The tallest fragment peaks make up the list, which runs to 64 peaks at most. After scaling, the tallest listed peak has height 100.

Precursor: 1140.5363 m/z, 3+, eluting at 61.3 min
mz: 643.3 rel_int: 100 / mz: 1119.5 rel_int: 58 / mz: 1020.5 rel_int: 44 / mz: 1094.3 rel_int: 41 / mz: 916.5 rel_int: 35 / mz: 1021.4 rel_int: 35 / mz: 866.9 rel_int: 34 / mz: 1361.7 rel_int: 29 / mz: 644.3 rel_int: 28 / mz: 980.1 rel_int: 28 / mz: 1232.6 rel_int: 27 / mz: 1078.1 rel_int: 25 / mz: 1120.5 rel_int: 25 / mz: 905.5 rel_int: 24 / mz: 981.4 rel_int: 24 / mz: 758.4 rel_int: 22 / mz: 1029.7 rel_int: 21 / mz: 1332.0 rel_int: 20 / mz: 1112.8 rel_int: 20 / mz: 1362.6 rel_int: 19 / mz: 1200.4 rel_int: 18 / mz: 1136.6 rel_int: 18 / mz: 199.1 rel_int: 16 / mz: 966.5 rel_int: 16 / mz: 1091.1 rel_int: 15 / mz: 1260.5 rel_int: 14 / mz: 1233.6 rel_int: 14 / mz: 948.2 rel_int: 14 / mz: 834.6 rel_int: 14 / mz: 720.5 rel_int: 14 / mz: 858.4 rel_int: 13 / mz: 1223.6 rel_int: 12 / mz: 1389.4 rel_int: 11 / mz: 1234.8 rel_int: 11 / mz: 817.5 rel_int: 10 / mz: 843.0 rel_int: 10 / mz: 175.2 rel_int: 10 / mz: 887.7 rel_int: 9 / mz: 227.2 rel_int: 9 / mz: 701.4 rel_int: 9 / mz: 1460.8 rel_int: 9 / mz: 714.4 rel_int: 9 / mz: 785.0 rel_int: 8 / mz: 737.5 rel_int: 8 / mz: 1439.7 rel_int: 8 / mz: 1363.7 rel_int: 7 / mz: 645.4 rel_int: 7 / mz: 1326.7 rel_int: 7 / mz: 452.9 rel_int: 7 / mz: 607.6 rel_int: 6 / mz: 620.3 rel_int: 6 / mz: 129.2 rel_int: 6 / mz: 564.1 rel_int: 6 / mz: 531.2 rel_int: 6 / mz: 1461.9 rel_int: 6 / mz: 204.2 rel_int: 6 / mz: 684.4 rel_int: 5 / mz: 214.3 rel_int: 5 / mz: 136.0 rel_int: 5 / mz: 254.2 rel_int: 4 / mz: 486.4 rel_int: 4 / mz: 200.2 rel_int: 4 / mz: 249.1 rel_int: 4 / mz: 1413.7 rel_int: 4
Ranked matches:
1. LLPERKEVEETDEM[+15.9949]DQVELVDFDPNQER selected as M+1 [good]
Molecular formula: C144H228N38O56S
Theoretical neutral mass: 3417.5882 Da
Matched intensity: 61%
Taxon: Homo sapiens
Labelled peaks: {"643.3": "y5", "1119.5": "y9", "1020.5": "y8", "1094.3": "b18(2+)", "1021.4": "y8 M+1", "1361.7": "y11", "644.3": "y5 M+1", "980.1": "b16(2+)", "1232.6": "y10", "1120.5": "y9 M+1", "905.5": "y7", "758.4": "y6", "1029.7": "b17(2+)", "1362.6": "y11 M+1", "1200.4": "b20(2+)", "199.1": "a2", "1233.6": "y10 M+1", "720.5": "b6-NH3 or b12(2+)", "858.4": "b14(2+)", "1223.6": "b10", "175.2": "y1", "227.2": "b2", "1460.8": "y12", "785.0": "b13(2+)", "737.5": "b6", "1439.7": "b12", "1461.9": "y12 M+1"}

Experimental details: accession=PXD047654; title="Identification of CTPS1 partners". Sample source (organism): Homo sapiens. Conditions of this sample: strain: HEK293T; material: cells; extract: GFP-Trap immunoprecipitate, on-bead tryptic digest. Digestion: trypsin. Tandem mass spectra were obtained on Orbitrap Fusion by means of HCD fragmentation. The fragment scans are low resolution (about ±0.5 m/z).